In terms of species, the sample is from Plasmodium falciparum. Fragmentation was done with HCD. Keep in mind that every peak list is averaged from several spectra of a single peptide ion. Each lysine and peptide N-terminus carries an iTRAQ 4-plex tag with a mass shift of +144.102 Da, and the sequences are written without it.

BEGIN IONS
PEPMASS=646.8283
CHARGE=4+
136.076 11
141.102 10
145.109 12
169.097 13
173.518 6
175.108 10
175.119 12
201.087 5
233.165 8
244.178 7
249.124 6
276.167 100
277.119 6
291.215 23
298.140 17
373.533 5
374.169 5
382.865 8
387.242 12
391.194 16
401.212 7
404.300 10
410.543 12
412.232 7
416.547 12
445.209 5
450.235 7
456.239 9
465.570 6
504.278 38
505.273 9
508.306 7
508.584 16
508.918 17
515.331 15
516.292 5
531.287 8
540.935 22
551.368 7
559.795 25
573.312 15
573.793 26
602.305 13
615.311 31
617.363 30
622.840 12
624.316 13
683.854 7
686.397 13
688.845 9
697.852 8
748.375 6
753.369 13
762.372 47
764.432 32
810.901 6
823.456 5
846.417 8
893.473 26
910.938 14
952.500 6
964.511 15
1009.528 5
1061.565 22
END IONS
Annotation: 175.119 [y1+ +R]; 276.167 [y2+ +T]; 391.194 [y3+ +D]; 504.278 [y4+ +I]; 617.363 [y5+ +I]; 764.432 [y6+ +F]; 893.473 [y7+ +E]; 964.511 [y8+ +A]; 1061.565 [y9+ +P]; 531.287 [y9++]; 244.178 [b1+ +V]; 516.292 [b4+ +SGQ]; 573.312 [b5+ +G]; 686.397 [b6+ +L]; 823.456 [b7+ +H]; 412.232 [b7++]; 952.500 [b8+ +E]; 1009.528 [b9+ +G]; 573.793 [b10++ +H]; 382.865 [b10+++]; 624.316 [b11++ +T]; 416.547 [b11+++]; 697.852 [b12++ +F]; 465.570 [b12+++]; 762.372 [b13++ +E]; 508.584 [b13+++]; 810.901 [b14++ +P]; 540.935 [b14+++]; 846.417 [b15++ +A]; 910.938 [b16++ +E]; 374.169 [y3-NH3+]; 615.311 [b11-H2O++]; 688.845 [b12-H2O++]; 753.369 [b13-H2O++]; 141.102 [int PA-CO]; 169.097 [int PA]; 201.087 [int AE]; 249.124 [int TF]; 277.119 [int FE]; 298.140 [int EPA]; 445.209 [int FEPA]; 145.109 [cleaved tag]; 505.273 [y4+ 13C]; 508.918 [b13+++ 13C]
Peptide call: VSGQGLHEGHTFEPAEFIIDTR (prob. 0.99)
Modified residues: only the fixed ones
Formula: C112[13C]3H174N31[15N]O36
Intensity explained: 77%
Backbone bonds with an ion: 19 of 21
Order not fixed by the main ion series: S2-Q4